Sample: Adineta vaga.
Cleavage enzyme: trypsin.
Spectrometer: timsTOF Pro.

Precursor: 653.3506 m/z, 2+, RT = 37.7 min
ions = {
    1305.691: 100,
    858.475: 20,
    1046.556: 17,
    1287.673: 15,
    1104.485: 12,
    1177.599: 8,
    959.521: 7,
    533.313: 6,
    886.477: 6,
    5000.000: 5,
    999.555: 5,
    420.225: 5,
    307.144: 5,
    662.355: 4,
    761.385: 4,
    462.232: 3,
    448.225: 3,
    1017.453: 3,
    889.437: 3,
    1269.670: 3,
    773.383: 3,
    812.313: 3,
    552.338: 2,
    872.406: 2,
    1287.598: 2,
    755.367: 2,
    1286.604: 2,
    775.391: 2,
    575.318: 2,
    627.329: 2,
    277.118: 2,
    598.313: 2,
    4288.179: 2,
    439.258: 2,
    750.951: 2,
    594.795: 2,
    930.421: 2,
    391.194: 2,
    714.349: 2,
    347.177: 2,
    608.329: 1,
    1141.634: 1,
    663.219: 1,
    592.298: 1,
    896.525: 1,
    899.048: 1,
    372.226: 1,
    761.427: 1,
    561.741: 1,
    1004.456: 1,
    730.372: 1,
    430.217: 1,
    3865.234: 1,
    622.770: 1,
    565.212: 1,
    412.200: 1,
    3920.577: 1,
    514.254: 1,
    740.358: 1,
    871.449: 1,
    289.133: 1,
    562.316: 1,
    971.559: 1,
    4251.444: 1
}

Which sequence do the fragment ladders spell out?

A precursor at m/z 653.3506 with charge 2+ means a neutral mass of 1304.687 Da.

y series read C-terminus first; origin at water plus a proton (19.018):
y2 307.144: +288.126 = a gap, perhaps C(+57.02) + K
y3 420.225: +113.081 = L/I
y4 533.313: +113.088 = L/I
y5 662.355: +129.042 = E
y6 761.427: +99.072 = V
y7 858.475: +97.048 = P
y8 959.521: +101.046 = T
y9 1046.556: +87.035 = S
y10 1177.599: +131.043 = M
From the last y ion to the intact peptide (MH+): 128.09 = K

b ladder from the N-terminus, baseline proton = 1.007:
b? 347.177: +346.170 = a gap, not read here
b? 448.225: +101.048 = T
b? 773.383: +325.158 = a gap, not read here
b? 886.477: +113.094 = L/I
b? 999.555: +113.078 = L/I
MH+ minus water minus the last b ion: 288.13 = a gap, perhaps C(+57.02) + K

That gives KMSTPVELL<288.126>; these steps do not settle the rest. Mass does not tell L from I, so L stands for either.

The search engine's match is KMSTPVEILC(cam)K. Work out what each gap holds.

- C(cam)K: calculated 288.126, observed 288.126
Total: 1304.683 Da calculated, 1304.687 Da from the precursor.

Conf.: near certain, 99%
Peak identities:
y2-H2O	289.133
y2	307.144
b3	347.177
y3	420.225
b4-H2O	430.217
internal PVEI	439.258
b4	448.225
y4	533.313
internal PVEIL	552.338
b6-NH3	627.329
y5	662.355
b7-H2O	755.367
y6	761.427
b7	773.383
y7	858.475
b8	886.477
y8	959.521
a9	971.559
b9	999.555
y9	1046.556
y10	1177.599
prec	1305.691